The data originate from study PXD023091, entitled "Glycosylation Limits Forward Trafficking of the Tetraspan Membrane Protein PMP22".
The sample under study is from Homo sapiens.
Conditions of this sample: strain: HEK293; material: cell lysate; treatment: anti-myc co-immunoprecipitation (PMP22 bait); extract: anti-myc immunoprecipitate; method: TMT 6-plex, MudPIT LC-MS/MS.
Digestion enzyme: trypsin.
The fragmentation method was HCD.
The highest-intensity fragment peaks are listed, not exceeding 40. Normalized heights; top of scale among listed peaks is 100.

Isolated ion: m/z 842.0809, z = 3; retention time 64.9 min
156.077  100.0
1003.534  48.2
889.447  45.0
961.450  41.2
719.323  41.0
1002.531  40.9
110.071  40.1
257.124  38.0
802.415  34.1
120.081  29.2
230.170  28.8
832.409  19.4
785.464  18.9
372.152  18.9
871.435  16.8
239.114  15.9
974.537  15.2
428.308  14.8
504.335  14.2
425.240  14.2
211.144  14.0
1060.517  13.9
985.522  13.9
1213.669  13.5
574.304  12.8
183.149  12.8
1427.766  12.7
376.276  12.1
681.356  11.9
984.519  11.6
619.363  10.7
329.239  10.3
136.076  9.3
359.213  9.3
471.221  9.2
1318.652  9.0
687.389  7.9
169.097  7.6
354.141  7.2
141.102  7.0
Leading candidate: [+229.1629]-DC[+57.0215]VDIEVFPAGENTEDQK[+229.1629]
Estimated confidence: 0.90
Other possibilities: none close
Chemical formula: C102[13C]8H172N24[15N]2O39S
Calculated mass: 2523.2205 Da
Mass error: +0.2 ppm
Share of listed intensity explained: 27%
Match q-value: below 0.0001
Observed mass: 2523.221 Da
Order taken from the database: D1-D4, F8-E15
Identified fragments:
156.077  100.0 none
1003.534  48.2 none
889.447  45.0 none
961.450  41.2 b6
719.323  41.0 b4
1002.531  40.9 none
110.071  40.1 none
257.124  38.0 none
802.415  34.1 none
120.081  29.2 imm F
230.170  28.8 whole tag
832.409  19.4 b5
785.464  18.9 none
372.152  18.9 internal-AGEN
871.435  16.8 none
239.114  15.9 none
974.537  15.2 none
428.308  14.8 none
504.335  14.2 y2
425.240  14.2 none
211.144  14.0 none
1060.517  13.9 b7
985.522  13.9 none
1213.669  13.5 none
574.304  12.8 none
183.149  12.8 none
1427.766  12.7 none
376.276  12.1 y1
681.356  11.9 none
984.519  11.6 none
619.363  10.7 y3
329.239  10.3 none
136.076  9.3 none
359.213  9.3 none
471.221  9.2 none
1318.652  9.0 none
687.389  7.9 none
169.097  7.6 none
354.141  7.2 none
141.102  7.0 none